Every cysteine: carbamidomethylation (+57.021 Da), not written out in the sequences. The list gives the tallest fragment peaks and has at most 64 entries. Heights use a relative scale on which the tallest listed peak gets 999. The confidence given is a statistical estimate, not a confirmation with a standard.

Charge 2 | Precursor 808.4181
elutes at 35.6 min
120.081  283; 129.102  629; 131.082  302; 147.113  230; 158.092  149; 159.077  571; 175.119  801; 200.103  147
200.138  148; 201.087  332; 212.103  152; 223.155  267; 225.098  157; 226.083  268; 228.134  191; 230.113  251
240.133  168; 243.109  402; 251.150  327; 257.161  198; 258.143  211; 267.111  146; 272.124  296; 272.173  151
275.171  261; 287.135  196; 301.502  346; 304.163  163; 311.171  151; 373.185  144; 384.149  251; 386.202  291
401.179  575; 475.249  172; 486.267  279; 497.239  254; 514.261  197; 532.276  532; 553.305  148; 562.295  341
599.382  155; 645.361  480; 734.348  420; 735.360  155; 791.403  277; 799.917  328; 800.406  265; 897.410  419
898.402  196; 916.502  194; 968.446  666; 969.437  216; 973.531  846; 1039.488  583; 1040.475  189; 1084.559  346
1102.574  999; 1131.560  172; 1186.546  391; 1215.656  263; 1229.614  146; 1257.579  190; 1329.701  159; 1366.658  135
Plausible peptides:
#1 SAQNIEGGTILGAEQK | 0.99
Elemental formula: C67H114N20O26 | Mass error: +0.2 ppm | Share of listed intensity explained: 45%
Fragment matches: [(129.102, "y1-18"), (131.082, "a2"), (147.113, "y1"), (159.077, "b2"), (257.161, "y2-18"), (258.143, "y2-17"), (275.171, "y2"), (287.135, "b3"), (373.185, "a4"), (384.149, "b4-17"), (386.202, "y3-18"), (401.179, "b4"), (475.249, "y4"), (486.267, "a5"), (497.239, "b5-17"), (514.261, "b5"), (532.276, "y5"), (645.361, "y6"), (916.502, "y9"), (973.531, "y10"), (1084.559, "b11"), (1102.574, "y11"), (1215.656, "y12"), (1329.701, "y13")]

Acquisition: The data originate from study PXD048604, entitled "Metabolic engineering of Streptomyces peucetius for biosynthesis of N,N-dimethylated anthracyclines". Sample from Streptomyces peucetius subsp. caesius. Peptides were produced with trypsin as the protease. Precursors were fragmented using HCD; instrument: Q Exactive HF.